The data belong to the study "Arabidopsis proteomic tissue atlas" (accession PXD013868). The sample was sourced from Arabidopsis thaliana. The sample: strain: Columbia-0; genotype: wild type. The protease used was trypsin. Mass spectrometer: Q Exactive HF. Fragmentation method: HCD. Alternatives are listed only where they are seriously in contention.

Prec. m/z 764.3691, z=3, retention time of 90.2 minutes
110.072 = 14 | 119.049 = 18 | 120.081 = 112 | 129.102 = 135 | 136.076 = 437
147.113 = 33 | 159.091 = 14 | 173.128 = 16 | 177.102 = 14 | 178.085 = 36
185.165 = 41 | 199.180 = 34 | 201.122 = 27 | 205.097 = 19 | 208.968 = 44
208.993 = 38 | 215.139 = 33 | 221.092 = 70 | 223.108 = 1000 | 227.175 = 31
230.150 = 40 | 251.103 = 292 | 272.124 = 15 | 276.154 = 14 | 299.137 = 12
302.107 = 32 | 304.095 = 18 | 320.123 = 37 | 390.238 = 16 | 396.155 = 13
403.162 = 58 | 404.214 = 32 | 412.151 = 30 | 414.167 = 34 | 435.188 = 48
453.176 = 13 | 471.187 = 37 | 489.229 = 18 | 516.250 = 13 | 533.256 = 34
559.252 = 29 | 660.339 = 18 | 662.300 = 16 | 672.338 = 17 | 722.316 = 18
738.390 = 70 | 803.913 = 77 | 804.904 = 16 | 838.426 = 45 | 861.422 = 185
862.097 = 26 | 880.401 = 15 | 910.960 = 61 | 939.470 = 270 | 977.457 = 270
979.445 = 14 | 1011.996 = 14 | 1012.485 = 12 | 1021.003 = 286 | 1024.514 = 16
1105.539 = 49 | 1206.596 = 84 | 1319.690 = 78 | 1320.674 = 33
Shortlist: {"SYYGVDMGVLTKPFAEEQEK": 0.99}
Formula: C103H155N23O34S | Theoretical neutral mass: 2290.0828 Da | Explained intensity: 85% | Bond coverage: 16 of 19 | Observed mass: 2290.085 Da | Stretches of unproven order: S1-Y2, G8-V9, F14-A15
Fragment assignments: 120.081 = imm(F) | 129.102 = y1-H2O | 136.076 = imm(Y) | 147.113 = y1 | 215.139 = int(LT) | 221.092 = int(YG) | 223.108 = a2 | 230.150 = int(TK) | 251.103 = b2 | 272.124 = int(GVD) | 276.154 = y2 | 304.095 = int(DMG) | 396.155 = b3-H2O | 403.162 = int(GVDM) | 404.214 = y3 | 414.167 = b3 | 435.188 = int(YGVD) | 453.176 = b4-H2O | 471.187 = b4 | 489.229 = y8^2 | 533.256 = y4 | 660.339 = y11^2 | 662.300 = y5 | 738.390 = y13^2 | 803.913 = y14^2 | 861.422 = y15^2 | 880.401 = y7 | 910.960 = y16^2 | 939.470 = y17^2 | 977.457 = y8 | 1011.996 = y18-H2O^2 | 1012.485 = y18-NH3^2 | 1021.003 = y18^2 | 1105.539 = y9 | 1206.596 = y10 | 1319.690 = y11